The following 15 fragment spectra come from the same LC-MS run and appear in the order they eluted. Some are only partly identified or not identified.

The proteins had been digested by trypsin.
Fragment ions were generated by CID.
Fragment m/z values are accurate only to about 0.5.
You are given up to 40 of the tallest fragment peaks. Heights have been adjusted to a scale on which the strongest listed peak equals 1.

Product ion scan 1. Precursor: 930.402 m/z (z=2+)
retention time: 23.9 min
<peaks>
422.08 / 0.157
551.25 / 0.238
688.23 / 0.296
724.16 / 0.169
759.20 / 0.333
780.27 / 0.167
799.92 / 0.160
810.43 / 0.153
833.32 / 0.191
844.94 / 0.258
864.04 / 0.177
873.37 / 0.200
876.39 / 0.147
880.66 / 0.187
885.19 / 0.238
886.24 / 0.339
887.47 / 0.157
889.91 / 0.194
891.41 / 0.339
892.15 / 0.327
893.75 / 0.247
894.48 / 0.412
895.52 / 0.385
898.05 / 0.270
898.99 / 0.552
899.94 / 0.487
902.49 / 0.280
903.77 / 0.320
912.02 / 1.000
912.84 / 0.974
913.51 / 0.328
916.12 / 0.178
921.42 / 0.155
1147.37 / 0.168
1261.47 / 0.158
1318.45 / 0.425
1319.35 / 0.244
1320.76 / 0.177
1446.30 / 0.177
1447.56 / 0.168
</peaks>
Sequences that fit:
* VAEIQGDEEEAHEC[Carbamidomethyl]SR picked at isotope +1 (prob. 99%)
Modified residues: carbamidomethylation on C14
Calculated mass: 1857.7799 Da
Explained intensity: 24%
Ions assigned: y11 1318.45, y6 759.20, y5 688.23, y14++ 844.94, y11 M+1 1319.35, y4 551.25, y15++ 880.66, y12 1446.30, y12++ 724.16, y13++ 780.27, y10 1261.47, y3 422.08

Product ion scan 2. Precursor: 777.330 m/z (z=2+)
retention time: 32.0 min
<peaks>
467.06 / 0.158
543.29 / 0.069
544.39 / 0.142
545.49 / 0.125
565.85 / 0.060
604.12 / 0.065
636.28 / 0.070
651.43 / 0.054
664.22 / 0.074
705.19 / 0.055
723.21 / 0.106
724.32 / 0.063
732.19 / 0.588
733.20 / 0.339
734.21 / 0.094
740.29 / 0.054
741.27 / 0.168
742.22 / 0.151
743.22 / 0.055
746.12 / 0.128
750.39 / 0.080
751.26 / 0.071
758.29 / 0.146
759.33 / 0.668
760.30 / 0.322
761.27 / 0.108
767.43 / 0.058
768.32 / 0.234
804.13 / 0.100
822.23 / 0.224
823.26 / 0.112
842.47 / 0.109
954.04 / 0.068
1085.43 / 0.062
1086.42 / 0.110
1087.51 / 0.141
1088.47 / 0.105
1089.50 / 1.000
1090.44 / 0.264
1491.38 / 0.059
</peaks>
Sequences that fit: no peptide assigned

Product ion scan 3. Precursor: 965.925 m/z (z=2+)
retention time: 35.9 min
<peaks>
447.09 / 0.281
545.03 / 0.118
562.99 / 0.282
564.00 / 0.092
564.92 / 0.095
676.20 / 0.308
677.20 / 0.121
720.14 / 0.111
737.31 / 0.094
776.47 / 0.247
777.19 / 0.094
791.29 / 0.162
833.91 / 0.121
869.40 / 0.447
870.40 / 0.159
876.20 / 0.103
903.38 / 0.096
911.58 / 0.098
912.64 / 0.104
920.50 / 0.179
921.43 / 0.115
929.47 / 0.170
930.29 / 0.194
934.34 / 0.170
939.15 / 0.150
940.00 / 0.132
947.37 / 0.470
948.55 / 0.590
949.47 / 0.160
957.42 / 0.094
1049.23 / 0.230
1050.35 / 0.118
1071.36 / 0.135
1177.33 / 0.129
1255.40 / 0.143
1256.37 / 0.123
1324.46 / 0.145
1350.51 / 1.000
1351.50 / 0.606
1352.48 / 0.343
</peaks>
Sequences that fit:
* TYDLNFKEEN[Deamidated]NDGSQR (prob. 60%)
* TYDLNFKEENN[Deamidated]DGSQR (prob. 5%)
* none of these (prob. 35%)
Localization is not certain.
Ions assigned (best match): y6 676.20, y4 447.09, y13++ 776.47, y9 1049.23, y7 791.29, y11 1324.46, b10 1255.40, y10 1177.33, b10 M+1 1256.37, y6 M+1 677.20, y14++ 833.91, y9 M+1 1050.35, y5-NH3 545.03, b6-NH3 737.31

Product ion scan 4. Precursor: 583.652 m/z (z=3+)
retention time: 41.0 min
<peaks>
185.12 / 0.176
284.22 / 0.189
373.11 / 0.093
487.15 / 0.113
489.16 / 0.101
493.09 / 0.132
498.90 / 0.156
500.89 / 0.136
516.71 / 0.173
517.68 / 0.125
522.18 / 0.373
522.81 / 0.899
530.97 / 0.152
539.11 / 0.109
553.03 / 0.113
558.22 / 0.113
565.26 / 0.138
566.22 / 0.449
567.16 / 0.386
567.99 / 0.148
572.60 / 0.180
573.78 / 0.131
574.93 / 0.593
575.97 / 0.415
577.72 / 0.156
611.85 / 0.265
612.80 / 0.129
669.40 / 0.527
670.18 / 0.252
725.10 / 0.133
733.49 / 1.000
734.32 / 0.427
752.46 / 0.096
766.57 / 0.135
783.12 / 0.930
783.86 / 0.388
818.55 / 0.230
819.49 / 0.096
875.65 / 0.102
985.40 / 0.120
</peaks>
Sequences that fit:
* LAVQN[Deamidated]GAAGIIVSNHGAR (prob. 50%)
* LAVQNGAAGIIVSN[Deamidated]HGAR (prob. 25%)
* none of these (prob. 25%)
Localization is not certain.
Ions assigned (best match): y15++ 733.49, y16++ 783.12, y14++ 669.40, b6-H2O 566.22, y13++ 611.85, y17++ 818.55, b3 284.22, b2 185.12, parent-H2O+++ 577.72, b16++ 752.46

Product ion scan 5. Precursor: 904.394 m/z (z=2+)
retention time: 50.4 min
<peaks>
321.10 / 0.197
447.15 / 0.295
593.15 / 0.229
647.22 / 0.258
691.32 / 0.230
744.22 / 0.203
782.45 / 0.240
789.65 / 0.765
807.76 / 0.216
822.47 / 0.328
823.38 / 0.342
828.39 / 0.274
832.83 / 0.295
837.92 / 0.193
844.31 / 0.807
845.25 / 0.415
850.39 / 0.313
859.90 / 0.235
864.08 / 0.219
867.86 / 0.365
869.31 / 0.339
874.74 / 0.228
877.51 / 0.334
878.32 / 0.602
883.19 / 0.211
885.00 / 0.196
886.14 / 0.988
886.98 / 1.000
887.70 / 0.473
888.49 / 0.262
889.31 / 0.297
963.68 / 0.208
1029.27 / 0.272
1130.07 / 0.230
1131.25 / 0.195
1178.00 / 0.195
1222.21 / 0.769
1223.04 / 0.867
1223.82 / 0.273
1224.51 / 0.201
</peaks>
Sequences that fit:
* NGDNVFMGAAGSTYGMSK picked at isotope +1 (prob. 35%)
* none of these (prob. 65%)
Ions assigned: b13 1222.21, b9-NH3 889.31, y11 1029.27, b6 647.22, y9-H2O 883.19, y17-H2O++ 837.92

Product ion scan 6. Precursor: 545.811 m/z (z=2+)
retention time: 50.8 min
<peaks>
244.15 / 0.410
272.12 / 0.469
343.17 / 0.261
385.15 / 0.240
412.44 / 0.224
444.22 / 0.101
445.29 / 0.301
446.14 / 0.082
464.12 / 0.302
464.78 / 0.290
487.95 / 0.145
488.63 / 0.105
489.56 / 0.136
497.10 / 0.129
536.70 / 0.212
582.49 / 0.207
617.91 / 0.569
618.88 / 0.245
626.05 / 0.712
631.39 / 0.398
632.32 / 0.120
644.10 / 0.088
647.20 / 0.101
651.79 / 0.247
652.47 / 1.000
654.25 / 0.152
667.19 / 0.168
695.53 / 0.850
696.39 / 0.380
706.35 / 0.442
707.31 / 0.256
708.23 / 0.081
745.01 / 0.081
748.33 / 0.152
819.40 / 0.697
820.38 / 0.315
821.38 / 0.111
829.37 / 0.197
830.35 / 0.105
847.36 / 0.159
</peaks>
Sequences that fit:
* N[Deamidated]GVLYVTVPK (prob. 90%)
Modified residues: deamidation on N1
Calculated mass: 1089.6070 Da
Explained intensity: 36%
Ions assigned: y7 819.40, b3 or y5++ 272.12, y6 706.35, y2 244.15, y7 M+1 820.38, y3 343.17, y6 M+1 707.31, b4 385.15, parent-H2O++ 536.70, b8-H2O 829.37, b8 847.36, b7 748.33, b6 647.20, y4 444.22

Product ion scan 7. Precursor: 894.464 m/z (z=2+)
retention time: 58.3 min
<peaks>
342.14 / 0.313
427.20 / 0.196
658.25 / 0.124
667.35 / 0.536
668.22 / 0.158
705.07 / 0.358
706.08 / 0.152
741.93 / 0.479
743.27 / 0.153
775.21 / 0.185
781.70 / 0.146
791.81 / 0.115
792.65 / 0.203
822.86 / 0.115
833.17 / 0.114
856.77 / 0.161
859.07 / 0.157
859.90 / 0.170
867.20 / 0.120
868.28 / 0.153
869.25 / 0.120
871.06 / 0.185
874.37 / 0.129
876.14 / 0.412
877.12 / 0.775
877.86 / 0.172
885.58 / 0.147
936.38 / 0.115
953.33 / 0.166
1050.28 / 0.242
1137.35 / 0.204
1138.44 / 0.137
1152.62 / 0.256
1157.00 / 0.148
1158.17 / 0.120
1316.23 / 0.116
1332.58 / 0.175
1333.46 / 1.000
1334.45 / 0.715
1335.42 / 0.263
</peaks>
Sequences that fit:
* LIDIPVSNC[Carbamidomethyl]LNSN[Deamidated]ISK (prob. 30%)
* LIDIPVSNC[Carbamidomethyl]LN[Deamidated]SNISK (prob. 30%)
* LIDIPVSN[Deamidated]C[Carbamidomethyl]LNSNISK (prob. 15%)
* none of these (prob. 25%)
Localization is not certain.
Ions assigned (best match): y12 1333.46, y12 M+1 1334.45, y12++ 667.35, b3 342.14, y9 1050.28, y10 1137.35, a4 427.20, parent-H2O++ 885.58, y10 M+1 1138.44, y8 936.38

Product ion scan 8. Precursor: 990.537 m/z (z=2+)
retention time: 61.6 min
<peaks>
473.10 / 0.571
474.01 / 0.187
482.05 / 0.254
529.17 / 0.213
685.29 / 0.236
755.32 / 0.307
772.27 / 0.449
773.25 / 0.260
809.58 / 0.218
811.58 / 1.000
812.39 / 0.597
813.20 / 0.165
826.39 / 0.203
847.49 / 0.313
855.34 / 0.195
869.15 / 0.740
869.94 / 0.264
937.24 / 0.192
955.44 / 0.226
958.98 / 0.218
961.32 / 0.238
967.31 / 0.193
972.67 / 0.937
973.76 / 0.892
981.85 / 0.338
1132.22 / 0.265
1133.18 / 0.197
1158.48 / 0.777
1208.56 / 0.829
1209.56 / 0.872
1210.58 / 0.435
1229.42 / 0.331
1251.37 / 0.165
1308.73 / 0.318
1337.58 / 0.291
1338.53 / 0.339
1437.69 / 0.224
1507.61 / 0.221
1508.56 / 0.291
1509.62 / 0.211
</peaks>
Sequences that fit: no peptide assigned

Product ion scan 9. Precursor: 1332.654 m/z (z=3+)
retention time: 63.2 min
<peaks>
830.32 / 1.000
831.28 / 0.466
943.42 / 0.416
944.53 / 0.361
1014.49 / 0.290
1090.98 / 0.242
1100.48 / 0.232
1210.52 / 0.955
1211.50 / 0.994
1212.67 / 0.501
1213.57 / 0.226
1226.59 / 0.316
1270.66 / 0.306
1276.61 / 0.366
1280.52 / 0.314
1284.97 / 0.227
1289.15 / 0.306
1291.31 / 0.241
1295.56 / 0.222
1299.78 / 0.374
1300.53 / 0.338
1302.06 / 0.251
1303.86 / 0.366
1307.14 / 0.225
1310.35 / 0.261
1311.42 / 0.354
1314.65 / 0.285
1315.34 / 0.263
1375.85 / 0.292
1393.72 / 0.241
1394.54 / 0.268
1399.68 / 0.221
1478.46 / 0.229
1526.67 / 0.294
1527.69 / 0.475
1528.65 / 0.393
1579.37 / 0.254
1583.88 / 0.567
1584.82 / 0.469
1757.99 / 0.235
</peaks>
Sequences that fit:
* IGPVDAC[Carbamidomethyl]KPASNDIC[Carbamidomethyl]SANN[Deamidated]GGVSAIQSTPVALPSEATLGR (prob. 60%)
* IGPVDAC[Carbamidomethyl]KPASNDIC[Carbamidomethyl]SAN[Deamidated]NGGVSAIQSTPVALPSEATLGR (prob. 10%)
* IGPVDAC[Carbamidomethyl]KPASN[Deamidated]DIC[Carbamidomethyl]SANNGGVSAIQSTPVALPSEATLGR (prob. 10%)
* none of these (prob. 20%)
Localization is not certain.
Ions assigned (best match): y8 830.32, b12 or y12 1210.52, b32++ 1583.88, b31++ 1527.69, y8 M+1 831.28, y9 943.42, b26++ 1299.78, b25-H2O++ 1226.59, y15 1526.67, y10 1014.49, b22-H2O++ 1090.98, y28++ or b28++ 1393.72, y35++ 1757.99, b22++ 1100.48

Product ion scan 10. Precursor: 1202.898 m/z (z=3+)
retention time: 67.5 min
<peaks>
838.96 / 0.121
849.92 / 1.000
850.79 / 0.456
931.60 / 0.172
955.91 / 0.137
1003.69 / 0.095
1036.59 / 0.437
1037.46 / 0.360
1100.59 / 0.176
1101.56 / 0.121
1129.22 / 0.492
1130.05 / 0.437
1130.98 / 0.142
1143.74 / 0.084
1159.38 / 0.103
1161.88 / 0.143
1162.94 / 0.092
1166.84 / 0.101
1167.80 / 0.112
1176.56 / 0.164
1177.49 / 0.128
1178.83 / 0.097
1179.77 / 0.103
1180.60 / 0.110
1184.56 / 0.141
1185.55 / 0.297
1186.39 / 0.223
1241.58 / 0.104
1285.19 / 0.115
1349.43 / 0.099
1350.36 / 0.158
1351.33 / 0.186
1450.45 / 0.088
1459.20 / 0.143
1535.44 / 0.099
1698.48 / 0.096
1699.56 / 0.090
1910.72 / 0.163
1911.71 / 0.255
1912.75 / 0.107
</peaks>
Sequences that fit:
* FLDNSLSEMAQIGKPNPSPEPQETC[Carbamidomethyl]AIC[Carbamidomethyl]C[Carbamidomethyl]LAK picked at isotope +1 (prob. 85%)
* none of these (prob. 15%)
Modified residues: carbamidomethylation on C25, carbamidomethylation on C28 and carbamidomethylation on C29
Calculated mass: 3604.6670 Da
Explained intensity: 24%
Ions assigned: y20++ 1129.22, y18++ 1036.59, y21++ 1185.55, y19++ 1100.59, y21-H2O++ 1176.56, y14++ 838.96, y23++ 1285.19, y12 or y26-NH3++ 1450.45

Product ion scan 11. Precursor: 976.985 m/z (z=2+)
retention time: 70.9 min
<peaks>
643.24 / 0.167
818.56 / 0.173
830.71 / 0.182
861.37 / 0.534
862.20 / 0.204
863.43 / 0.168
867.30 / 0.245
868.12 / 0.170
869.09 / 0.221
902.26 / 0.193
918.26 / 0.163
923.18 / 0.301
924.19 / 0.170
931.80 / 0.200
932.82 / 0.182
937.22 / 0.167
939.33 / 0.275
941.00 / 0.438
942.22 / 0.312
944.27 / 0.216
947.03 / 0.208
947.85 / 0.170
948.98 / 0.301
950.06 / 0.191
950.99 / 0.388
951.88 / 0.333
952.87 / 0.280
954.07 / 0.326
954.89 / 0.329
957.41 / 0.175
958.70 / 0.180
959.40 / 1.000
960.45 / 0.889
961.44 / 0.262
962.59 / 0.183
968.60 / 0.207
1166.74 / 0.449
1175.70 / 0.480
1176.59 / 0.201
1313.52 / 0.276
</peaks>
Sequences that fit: no peptide assigned

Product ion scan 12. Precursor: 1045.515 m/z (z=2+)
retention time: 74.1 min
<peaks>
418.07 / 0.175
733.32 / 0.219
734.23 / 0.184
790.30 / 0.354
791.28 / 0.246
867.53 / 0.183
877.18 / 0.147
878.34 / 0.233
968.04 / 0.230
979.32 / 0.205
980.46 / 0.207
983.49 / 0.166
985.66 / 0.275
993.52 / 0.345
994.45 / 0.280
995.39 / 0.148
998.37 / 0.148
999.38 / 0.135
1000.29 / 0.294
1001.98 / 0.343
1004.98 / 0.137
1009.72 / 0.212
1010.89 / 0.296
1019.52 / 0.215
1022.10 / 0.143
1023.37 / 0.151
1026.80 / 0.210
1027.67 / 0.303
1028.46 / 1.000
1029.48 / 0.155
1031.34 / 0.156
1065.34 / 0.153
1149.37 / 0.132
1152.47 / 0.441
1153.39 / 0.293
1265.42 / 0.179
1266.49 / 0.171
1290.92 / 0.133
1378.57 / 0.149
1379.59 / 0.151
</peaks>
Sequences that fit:
* TSYGFGVLLSSTSGPAFN[Deamidated]AGR (prob. 85%)
* none of these (prob. 15%)
Modified residues: deamidation on N18
Calculated mass: 2089.0116 Da
Explained intensity: 25%
Ions assigned: y12 1152.47, y8 790.30, y12 M+1 1153.39, y7 733.32, y13 1265.42, y4 418.07, y13 M+1 1266.49, y11 1065.34, y14 M+1 1379.59, y14 1378.57

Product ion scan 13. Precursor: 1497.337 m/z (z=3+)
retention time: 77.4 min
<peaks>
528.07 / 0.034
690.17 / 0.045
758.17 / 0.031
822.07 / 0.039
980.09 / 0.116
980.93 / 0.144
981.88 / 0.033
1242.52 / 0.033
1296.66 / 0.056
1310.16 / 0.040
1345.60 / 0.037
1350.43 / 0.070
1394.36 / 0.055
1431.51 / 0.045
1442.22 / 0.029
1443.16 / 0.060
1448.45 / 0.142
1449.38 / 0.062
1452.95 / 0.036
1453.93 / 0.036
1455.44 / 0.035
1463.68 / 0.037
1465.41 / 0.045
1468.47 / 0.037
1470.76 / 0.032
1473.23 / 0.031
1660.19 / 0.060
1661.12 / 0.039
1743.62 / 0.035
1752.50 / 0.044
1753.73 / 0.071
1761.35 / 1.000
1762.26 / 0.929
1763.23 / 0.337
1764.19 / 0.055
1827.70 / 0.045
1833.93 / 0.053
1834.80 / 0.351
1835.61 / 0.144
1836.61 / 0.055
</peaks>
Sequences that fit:
* GEILQNLAEFQFSC[Carbamidomethyl]VMFNAVLENAC[Carbamidomethyl]SEMGARMSAMDSSSR picked at isotope +2 (prob. 30%)
* PEGEDGDNNVDHADVDSLVVGVDQM[Oxidation]NVQYRPDDFTNWRR (prob. 20%)
* none of these (prob. 50%)
Another sequence also explains some of the peaks.
Ions assigned (best match): y17 1833.93

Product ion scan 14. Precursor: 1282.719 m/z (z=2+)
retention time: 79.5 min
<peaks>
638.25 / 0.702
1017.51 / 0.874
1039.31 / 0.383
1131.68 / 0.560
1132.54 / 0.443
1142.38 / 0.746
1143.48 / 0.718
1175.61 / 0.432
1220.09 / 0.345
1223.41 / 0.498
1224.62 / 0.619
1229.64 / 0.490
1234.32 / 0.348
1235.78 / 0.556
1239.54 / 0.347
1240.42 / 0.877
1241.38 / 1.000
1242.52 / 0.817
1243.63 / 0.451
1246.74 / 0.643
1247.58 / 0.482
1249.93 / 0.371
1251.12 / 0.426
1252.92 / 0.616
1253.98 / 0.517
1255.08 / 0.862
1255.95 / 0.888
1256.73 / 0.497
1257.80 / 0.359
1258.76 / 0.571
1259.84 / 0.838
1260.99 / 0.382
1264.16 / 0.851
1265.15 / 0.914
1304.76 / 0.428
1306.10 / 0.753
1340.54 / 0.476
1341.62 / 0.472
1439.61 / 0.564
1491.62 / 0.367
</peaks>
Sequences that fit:
* TLSPLGVSQQVIVVNDQFPGPLVR picked at isotope +1 (prob. 45%)
* none of these (prob. 55%)
Ions assigned: y11 1241.38, y11 M+1 1242.52, y10 1142.38, y6 638.25, y21++ 1131.68, b12 1223.41, y12 1340.54, y12 M+1 1341.62

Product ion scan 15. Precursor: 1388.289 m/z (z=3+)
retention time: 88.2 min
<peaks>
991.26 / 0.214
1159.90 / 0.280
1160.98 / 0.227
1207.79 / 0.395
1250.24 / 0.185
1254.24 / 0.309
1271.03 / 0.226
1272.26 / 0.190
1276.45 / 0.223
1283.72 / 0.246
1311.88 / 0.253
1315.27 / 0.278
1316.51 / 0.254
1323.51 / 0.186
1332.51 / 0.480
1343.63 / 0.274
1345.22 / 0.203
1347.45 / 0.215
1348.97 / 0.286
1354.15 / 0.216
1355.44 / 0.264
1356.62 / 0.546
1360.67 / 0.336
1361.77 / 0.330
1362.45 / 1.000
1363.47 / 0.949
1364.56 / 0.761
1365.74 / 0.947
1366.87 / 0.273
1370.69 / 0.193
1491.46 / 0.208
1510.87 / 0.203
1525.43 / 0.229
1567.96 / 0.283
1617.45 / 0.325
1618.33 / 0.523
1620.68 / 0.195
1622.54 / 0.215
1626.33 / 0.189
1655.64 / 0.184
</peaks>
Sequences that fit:
* GVFSMYDIDNDGAIRPADVEDLFSTAPDC[Carbamidomethyl]PWNEGPYK picked at isotope +1 (prob. 50%)
* GVFSMYDIDNDGAIRPADVEDLFSTAPDC[Carbamidomethyl]PWN[Deamidated]EGPYK (prob. 5%)
* none of these (prob. 45%)
Either deamidation, or the instrument picked a heavier isotope.
Ions assigned (best match): y11 1362.45, y11 M+1 1363.47, y23++ 1332.51, y28++ 1567.96, b23++ 1271.03, y27++ 1510.87, b30-H2O++ 1626.33